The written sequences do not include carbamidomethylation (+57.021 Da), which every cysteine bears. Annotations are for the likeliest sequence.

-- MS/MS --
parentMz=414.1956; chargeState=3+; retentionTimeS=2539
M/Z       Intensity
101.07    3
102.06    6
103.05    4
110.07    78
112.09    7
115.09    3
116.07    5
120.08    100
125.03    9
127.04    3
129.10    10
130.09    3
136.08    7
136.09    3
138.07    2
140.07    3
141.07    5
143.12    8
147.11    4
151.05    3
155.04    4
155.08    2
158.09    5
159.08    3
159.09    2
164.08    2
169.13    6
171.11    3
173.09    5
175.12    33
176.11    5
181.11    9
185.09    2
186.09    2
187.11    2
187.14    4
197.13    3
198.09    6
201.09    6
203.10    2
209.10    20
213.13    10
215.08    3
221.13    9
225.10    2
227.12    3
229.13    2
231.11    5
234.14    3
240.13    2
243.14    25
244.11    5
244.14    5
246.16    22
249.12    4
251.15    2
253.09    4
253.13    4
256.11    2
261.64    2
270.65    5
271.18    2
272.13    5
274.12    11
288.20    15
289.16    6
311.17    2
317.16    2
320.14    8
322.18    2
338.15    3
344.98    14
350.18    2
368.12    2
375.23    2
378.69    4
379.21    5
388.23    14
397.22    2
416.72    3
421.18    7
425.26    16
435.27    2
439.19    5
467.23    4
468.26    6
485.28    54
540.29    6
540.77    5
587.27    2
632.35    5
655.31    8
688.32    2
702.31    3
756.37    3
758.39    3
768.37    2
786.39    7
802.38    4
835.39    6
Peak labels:
120.08: imm F
110.07: imm H
175.12: y1
209.10: b2
425.26: y3
288.20: y2
213.13: y3++
221.13: TF-CO internal
181.11: a2
655.31: y5
320.14: b3-H2O
112.09: imm R-NH3
421.18: b4-H2O
102.06: imm E
540.29: y4
201.09: AE internal
173.09: AE-CO internal
439.19: b4
270.65: y4++
158.09: y1-NH3
231.11: TF-H2O internal
253.09: DH internal
802.38: y6
249.12: TF internal
338.15: b3
225.10: DH-CO internal
261.64: y4-H2O++
368.12: DDH internal
251.15: HL internal
271.18: y2-NH3
Call: HAETFDDHLR (secure, 99%)
Modified residues: none
Intensity explained: 51%
Bond coverage: 8 of 9
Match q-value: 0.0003
Measured neutral mass: 1239.565 Da

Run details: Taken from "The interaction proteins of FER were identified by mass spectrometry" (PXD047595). The analysed material came from Arabidopsis thaliana. The sample: genotype: FER-GFP transgenic; treatment: FER-GFP pull-down. The digestion used trypsin. Measured on Q Exactive Plus (HCD).